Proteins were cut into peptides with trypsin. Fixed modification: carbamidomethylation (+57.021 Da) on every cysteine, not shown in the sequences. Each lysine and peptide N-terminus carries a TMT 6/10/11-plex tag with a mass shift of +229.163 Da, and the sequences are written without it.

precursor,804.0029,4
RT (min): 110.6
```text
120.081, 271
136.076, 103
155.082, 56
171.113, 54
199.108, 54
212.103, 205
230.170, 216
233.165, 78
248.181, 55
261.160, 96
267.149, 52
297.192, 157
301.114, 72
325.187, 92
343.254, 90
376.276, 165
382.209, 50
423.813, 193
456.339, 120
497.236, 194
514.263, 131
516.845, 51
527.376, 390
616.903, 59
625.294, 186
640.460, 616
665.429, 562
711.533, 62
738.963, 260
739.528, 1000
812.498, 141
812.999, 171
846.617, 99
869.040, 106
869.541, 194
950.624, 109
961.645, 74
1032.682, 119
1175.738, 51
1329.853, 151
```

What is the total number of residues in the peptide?
A total of 24 residues.

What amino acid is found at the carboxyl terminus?
K = lysine.

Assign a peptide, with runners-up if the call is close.
* ILALVPGGIGDQILFFPTVADLKK (fairly high, 90%)

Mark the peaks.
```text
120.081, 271 imm. F
136.076, 103 ?
155.082, 56 internal PG
171.113, 54 internal GI
199.108, 54 internal PT
212.103, 205 internal PGG
230.170, 216 intact tag
233.165, 78 internal LF-CO
248.181, 55 ?
261.160, 96 internal LF
267.149, 52 ?
297.192, 157 ?
301.114, 72 internal GDQ
325.187, 92 internal PGGI
343.254, 90 b1
376.276, 165 y1
382.209, 50 internal PGGIG
423.813, 193 y3++
456.339, 120 b2
497.236, 194 internal PGGIGD
514.263, 131 ?
516.845, 51 y5++
527.376, 390 b3
616.903, 59 y7++
625.294, 186 ?
640.460, 616 b4
665.429, 562 y8++
711.533, 62 a5
738.963, 260 y9++
739.528, 1000 b5
812.498, 141 y10++
812.999, 171 y10++ 13C
846.617, 99 y3
869.040, 106 y11++
869.541, 194 y11++ 13C
950.624, 109 b8
961.645, 74 y4
1032.682, 119 y5
1175.738, 51 ?
1329.853, 151 y8
```

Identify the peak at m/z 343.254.
The ion observed at m/z 343.254 is b1. It represents the first residue (I), charge 1+.

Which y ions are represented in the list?
y1, y3, y4, y5, y7, y8, y9, y10 and y11.

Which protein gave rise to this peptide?
Uncharacterized protein (Synpcc7942_0682, Q31QF5), residues 3 to 26 (other genes whose proteins hold it: 1).